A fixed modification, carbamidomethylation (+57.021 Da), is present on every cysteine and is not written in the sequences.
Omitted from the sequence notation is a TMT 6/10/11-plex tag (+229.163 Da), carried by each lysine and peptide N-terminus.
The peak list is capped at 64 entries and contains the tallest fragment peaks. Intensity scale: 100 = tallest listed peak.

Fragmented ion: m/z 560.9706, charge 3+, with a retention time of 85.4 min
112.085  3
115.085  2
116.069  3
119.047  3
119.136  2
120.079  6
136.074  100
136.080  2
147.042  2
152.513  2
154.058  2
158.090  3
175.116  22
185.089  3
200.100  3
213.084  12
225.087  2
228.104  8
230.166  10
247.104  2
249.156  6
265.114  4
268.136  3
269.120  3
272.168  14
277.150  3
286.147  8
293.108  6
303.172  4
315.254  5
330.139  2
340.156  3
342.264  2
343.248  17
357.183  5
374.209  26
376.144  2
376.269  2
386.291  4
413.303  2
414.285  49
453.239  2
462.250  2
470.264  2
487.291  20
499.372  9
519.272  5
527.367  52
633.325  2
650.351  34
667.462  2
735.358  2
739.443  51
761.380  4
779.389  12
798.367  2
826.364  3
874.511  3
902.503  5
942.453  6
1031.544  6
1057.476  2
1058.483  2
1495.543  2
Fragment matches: y1 +R (175.12) | y2 +Q (303.17) | y3 +A (374.21) | y4 +L (487.29) | y5 +Y (650.35) | y6 +E (779.39) | y7 +Y (942.45) | y8 +D (1057.48) | b1 +L (343.25) | b2 +A (414.29) | b3 +L (527.37) | b5 +PD (739.44) | b6 +Y (902.50) | b7 +E (1031.54) | y1-NH3 (158.09) | y2-NH3 (286.15) | y3-NH3 (357.18) | y4-NH3 (470.26) | y5-NH3 (633.33) | y6-H2O (761.38) | a1 (315.25) | a2 (386.29) | a3 (499.37) | a6 (874.51) | internal-PD-CO (185.09) | internal-AQ (200.10) | internal-PD (213.08) | internal-YL-CO (249.16) | internal-YE-CO (265.11) | internal-YL (277.15) | internal-YE (293.11) | internal-PDY (376.14) | imm R-NH3 (112.09) | imm Y (136.07) | cleaved tag (230.17) | y8 isotope (1058.48)
Call: LALPDYEYLAQR
Chance of being right: 0.99
Modifications: only the fixed ones; Formula: C75[13C]4H122N17[15N]O22; Calculated mass: 1679.9086 Da; Explained intensity: 86%; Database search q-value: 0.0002; Organism: Mus musculus; Neutral mass: 1679.890 Da; Order not fixed by the main ion series: none

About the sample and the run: Sampled organism(s): Mus musculus. Conditions of this sample: run type: fraction series; material: striatum; mixed conditions: vehicle + L-dopa and sitagliptin + L-dopa; fraction: fraction 05. Protein digestion was performed with trypsin. Precursors were fragmented using HCD; instrument: Orbitrap Exploris 240.